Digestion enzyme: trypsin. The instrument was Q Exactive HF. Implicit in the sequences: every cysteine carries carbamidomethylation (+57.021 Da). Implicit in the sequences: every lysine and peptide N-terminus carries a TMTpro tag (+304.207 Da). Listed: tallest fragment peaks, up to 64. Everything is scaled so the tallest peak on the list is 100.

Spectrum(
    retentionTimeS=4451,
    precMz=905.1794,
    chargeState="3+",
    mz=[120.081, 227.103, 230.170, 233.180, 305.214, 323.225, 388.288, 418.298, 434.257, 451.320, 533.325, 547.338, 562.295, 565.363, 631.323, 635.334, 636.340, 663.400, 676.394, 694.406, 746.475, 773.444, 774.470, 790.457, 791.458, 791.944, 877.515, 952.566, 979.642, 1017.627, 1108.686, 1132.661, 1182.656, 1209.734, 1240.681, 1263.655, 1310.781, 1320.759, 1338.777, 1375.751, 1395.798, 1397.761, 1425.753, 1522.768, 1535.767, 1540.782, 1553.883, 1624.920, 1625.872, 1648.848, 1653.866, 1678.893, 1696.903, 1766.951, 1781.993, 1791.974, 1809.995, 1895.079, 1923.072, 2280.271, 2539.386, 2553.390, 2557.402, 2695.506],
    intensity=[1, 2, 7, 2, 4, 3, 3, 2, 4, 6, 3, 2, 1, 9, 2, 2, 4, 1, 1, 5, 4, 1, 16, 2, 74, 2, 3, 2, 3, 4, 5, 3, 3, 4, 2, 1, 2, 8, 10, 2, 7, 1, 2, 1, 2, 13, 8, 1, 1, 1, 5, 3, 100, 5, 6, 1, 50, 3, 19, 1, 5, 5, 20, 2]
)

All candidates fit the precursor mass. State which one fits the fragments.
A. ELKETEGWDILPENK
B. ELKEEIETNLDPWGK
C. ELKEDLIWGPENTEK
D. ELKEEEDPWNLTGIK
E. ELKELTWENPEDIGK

ELKETEGWDILPENK, option A.

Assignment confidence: very high, 99%
Ions assigned:
227.103	PE internal
305.214	tag ion
434.257	b1
451.320	y1
547.338	b2
565.363	y2
663.400	KET internal
676.394	y3-H2O
694.406	y3
773.444	y4-H2O
791.458	y4
979.642	b3
1017.627	y6
1108.686	b4
1132.661	y7
1209.734	b5
1310.781	a6
1320.759	b6-H2O
1338.777	b6
1375.751	y9
1395.798	b7
1678.893	b9-H2O
1696.903	b9
1781.993	a10
1791.974	b10-H2O
1809.995	b10
1895.079	a11
1923.072	b11
2280.271	y14